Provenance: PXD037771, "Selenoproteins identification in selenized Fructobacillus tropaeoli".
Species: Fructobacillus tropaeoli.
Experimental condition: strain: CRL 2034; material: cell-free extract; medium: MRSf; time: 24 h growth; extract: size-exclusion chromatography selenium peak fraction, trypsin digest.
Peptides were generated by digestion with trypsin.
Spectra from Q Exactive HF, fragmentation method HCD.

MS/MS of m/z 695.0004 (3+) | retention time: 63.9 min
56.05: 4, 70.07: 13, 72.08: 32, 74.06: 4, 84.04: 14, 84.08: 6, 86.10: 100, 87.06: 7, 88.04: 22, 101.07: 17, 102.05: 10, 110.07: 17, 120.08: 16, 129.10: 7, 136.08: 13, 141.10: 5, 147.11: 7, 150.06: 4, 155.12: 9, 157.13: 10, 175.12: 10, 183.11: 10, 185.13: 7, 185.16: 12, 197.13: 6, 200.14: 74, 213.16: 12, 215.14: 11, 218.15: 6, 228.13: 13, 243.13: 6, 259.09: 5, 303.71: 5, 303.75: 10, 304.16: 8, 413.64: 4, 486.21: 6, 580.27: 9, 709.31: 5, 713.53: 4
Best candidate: NINSFHYVQSALEFEER
Assignment confidence: 90%
Competing matches: none
Mods: none
Molecular formula: C93H135N25O30
Calculated monoisotopic mass: 2081.9807 Da
Error: -0.6 ppm
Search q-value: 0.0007
Species: Fructobacillus tropaeoli
Ion assignments:
72.08,V immonium
84.04,E-H2O immonium
86.10,L/I immonium
87.06,a1+
101.07,Q immonium
102.05,E immonium
110.07,H immonium
120.08,F immonium
136.08,Y immonium
157.13,AL-CO internal
175.12,y1+
185.13,AL internal
200.14,a2+
215.14,LE-CO internal
228.13,b2+
243.13,LE internal
259.09,EE internal
304.16,y2+
580.27,y4+
709.31,y5+